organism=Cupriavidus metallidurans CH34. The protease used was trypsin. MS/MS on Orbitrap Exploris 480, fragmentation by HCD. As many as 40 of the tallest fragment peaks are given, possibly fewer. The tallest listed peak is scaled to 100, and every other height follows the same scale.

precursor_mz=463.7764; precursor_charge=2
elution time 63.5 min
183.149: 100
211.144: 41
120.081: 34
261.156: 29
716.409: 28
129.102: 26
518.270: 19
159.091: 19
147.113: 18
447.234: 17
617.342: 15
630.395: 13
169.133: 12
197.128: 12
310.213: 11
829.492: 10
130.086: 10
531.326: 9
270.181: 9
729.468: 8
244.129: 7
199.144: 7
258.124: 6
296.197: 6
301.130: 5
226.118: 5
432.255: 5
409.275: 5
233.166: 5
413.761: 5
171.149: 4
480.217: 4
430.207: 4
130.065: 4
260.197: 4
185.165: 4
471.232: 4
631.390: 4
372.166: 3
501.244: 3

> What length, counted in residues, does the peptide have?
Residue count: 8.

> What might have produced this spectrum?
1. PIVVAWNK, 99%

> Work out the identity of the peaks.
y1-H2O+ = 129.102, y1-NH3+ = 130.086, y1+ = 147.113, imm. W = 159.091, VV-CO internal = 171.149, a2+ = 183.149, VV internal = 199.144, b2+ = 211.144, y2-NH3+ = 244.129, AW internal = 258.124, y2+ = 261.156, VVA internal = 270.181, WN internal = 301.130, b3+ = 310.213, AWN internal = 372.166, y3-NH3+ = 430.207, y3+ = 447.234, VAWN internal = 471.232, y4-NH3+ = 501.244, y4+ = 518.270, y5+ = 617.342, y6+ = 716.409, y7+ = 829.492

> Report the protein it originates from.
Extra-cytoplasmic Solute Receptor protein (bug, Q1LR19), residues 222 to 229.

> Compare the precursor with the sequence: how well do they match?
The deviation from the calculated m/z of 463.7765 is -0.3 ppm.

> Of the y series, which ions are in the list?
y1, y2, y3, y4, y5, y6 and y7.

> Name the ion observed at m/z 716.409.
You are looking at y6+ at m/z 716.409, which corresponds to the last 6 residues (VVAWNK), charge 1+.